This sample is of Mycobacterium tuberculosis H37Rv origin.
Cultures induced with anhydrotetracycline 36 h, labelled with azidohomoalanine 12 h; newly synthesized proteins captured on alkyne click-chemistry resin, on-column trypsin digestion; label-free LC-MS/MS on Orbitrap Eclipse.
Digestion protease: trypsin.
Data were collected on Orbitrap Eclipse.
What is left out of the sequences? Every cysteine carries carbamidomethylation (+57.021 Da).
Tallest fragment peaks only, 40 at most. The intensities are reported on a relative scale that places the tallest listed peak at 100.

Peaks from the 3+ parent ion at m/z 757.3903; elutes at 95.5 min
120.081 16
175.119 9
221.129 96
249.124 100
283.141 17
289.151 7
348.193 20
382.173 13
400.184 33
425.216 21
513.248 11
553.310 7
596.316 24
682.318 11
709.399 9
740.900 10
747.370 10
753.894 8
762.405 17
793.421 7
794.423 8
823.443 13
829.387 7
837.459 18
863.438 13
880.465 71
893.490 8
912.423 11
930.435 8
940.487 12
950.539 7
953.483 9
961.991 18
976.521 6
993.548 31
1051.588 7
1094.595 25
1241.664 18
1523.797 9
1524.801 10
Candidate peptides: {"ALVADIM[Oxidation]NGRIANPPTDKSDR": "60%", "something unlisted": "40%"}
Neutral mass: 2269.149 Da
Annotated peaks:
- 175.119: y1+
- 993.548: b10-CH4SO+
- 1241.664: b12+